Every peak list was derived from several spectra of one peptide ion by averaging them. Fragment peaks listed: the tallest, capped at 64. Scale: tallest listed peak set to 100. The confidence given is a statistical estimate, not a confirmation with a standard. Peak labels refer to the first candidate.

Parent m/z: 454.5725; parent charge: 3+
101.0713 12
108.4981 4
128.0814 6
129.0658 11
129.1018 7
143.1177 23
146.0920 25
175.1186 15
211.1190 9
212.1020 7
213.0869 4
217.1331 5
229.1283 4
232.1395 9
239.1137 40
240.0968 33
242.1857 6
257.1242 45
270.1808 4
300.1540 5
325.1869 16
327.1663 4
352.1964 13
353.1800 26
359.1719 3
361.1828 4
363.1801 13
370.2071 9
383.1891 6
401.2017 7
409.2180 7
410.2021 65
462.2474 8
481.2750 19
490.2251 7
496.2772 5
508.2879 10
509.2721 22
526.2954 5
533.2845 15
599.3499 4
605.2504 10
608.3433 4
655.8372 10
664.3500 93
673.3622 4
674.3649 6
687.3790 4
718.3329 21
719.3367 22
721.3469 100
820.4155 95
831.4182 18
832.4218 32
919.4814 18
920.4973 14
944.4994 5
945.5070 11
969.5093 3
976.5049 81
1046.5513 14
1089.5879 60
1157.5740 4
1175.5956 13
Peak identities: {"y1": 175.1186, "y2": 232.1395, "y3": 363.1801, "y4": 462.2474, "y5": 533.2845, "b2": 257.1242, "b3": 370.2071, "b5": 526.2954, "b2-18": 239.1137, "b2-17": 240.0968, "b3-18": 352.1964, "b3-17": 353.1800, "b4-18": 409.2180, "b4-17": 410.2021, "b5-18": 508.2879, "b5-17": 509.2721, "b6-17": 608.3433, "a1": 101.0713, "a2": 229.1283, "IGV internal": 270.1808, "AVMG internal": 359.1719}
Best candidate: QQIGVVGM[+15.9949]AVMGR
Posterior probability: 0.99
Modified residues: oxidation on M8 | Formula: C56H100N18O17S2 | Theoretical neutral mass: 1360.6955 Da | Bond coverage: 8 of 12 | Source protein: 6-phosphogluconate dehydrogenase, decarboxylating (gnd, P00350) | Position in protein: 4-16 | Taxon: Escherichia coli | Order not shown by the fragments: G4-V5, V6-M8

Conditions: Sample species: Escherichia coli. Acquired with HCD fragmentation.